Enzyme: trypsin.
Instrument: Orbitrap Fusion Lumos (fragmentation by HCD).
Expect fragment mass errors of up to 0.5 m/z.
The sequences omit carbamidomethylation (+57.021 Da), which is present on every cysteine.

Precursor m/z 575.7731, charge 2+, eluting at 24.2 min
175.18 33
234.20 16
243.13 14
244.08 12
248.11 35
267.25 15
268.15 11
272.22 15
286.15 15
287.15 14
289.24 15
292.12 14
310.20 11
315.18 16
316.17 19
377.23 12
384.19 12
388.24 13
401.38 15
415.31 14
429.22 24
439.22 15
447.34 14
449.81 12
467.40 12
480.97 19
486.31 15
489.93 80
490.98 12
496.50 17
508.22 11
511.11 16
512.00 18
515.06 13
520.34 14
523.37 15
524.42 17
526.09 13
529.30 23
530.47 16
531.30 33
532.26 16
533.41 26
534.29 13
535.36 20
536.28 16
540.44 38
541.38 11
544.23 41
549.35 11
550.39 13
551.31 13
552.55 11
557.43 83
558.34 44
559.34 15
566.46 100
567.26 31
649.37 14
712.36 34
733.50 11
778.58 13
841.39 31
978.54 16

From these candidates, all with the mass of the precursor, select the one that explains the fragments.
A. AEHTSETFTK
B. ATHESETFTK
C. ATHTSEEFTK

Candidate B: ATHESETFTK.

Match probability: 0.99
Fragment assignments: 248.11: y2, 292.12: b3-H2O, 310.20: b3, 377.23: y3-H2O, 439.22: b4, 489.93: y8²⁺, 508.22: b5-H2O, 526.09: b5, 540.44: y9²⁺, 566.46: precursor-H2O²⁺, 712.36: y6, 841.39: y7, 978.54: y8